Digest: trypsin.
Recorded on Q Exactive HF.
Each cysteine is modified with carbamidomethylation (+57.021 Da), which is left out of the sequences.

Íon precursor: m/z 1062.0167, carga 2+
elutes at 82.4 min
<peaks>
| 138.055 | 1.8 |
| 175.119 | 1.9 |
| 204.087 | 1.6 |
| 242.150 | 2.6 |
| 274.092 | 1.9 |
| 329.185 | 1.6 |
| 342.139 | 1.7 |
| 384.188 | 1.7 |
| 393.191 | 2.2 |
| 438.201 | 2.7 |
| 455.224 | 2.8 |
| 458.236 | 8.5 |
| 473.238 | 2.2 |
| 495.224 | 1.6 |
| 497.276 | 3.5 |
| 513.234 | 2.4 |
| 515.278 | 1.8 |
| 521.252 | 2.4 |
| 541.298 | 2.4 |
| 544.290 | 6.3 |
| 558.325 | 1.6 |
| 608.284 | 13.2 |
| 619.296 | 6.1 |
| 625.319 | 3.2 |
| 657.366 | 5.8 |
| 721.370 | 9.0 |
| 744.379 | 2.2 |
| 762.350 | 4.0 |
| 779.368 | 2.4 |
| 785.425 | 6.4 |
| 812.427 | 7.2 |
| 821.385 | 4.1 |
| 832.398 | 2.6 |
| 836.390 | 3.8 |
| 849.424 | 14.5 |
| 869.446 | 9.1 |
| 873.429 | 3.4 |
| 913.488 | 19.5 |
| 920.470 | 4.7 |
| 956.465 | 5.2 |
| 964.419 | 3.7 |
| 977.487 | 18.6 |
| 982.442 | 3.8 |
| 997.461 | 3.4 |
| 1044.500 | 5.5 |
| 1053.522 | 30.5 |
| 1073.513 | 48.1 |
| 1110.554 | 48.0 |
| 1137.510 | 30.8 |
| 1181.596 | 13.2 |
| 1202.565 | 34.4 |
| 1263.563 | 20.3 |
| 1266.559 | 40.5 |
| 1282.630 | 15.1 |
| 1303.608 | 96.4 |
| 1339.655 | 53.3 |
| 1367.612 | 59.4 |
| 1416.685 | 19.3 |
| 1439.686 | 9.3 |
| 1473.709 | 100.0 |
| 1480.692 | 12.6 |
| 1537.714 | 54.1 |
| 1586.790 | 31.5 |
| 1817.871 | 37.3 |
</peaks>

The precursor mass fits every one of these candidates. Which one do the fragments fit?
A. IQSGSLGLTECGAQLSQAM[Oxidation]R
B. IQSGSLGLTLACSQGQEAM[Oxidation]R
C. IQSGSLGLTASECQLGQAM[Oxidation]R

It's A: IQSGSLGLTECGAQLSQAM[Oxidation]R. Matched b and y ions per candidate: 16 for A, 10 for B and 10 for C.

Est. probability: 0.99
Fragment annotation:
175.119 y1
242.150 b2
329.185 b3
393.191 y3
455.224 b5-H2O
473.238 b5
521.252 y4
608.284 y5
657.366 y6-CH4SO
721.370 y6
785.425 y7-CH4SO
832.398 y7-NH3
849.424 y7
913.488 y9-CH4SO
920.470 y8
977.487 y9
1073.513 y10-CH4SO
1137.510 y10
1202.565 y11-CH4SO
1266.559 y11
1303.608 y12-CH4SO
1367.612 y12
1416.685 y13-CH4SO
1473.709 y14-CH4SO
1480.692 y13
1537.714 y14
1586.790 y15-CH4SO